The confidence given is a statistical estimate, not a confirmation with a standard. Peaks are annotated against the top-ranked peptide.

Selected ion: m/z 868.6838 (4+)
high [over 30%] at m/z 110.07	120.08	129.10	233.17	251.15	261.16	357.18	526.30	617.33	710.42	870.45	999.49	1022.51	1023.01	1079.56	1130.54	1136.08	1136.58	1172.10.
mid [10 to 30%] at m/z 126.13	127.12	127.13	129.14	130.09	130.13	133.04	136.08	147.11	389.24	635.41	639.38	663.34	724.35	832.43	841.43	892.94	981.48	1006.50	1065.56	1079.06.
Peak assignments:
  147.11 y1
  389.24 y3
  526.30 y4
  639.38 y5
  710.42 y6
  870.45 y7
  999.49 y8
  1130.54 y9
  261.16 b2
  617.33 b5
  1022.51 b17++
  1079.06 b18++
  1136.08 b19++
  129.10 y1-H2O
  130.09 y1-NH3
  981.48 y8-H2O
  233.17 a2
  251.15 int. LH
  357.18 int. LQD
  110.07 immonium H
  120.08 immonium F
  133.04 immonium C(cam)
  1023.01 b17++ isotope
  1079.56 b18++ isotope
  1136.58 b19++ isotope
Best hit: IFLQDIKKPDRDDWESGLNAMEC(cam)ALHLEK
P(correct): 90%
Theoretical neutral mass: 3470.6963 Da | Precursor error: +2.8 ppm | Intensity explained: 77% | Bond coverage: 13 of 28 | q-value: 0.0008 | Neutral mass: 3470.706 Da | Order taken from the database: I1-F2, L3-D5, I6-G17, L27-E28

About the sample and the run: Species in the dataset: Acyrthosiphon pisum and Mus musculus. Experimental condition: material: tissue membrane protein fraction (pooled TMT mix of six tissues); tmt channels: kidney, heart, brain, liver, brown adipose tissue, white adipose tissue (2 replicates each), tissue mixture; extract: SDC-ACE enriched de-palmitoylated peptides; method: TMTpro labelling, high pH RP fractionation, Orbitrap Exploris 480, HCD; fraction: high pH fraction 03. Proteins were proteolysed with trypsin. Fragmentation used: HCD.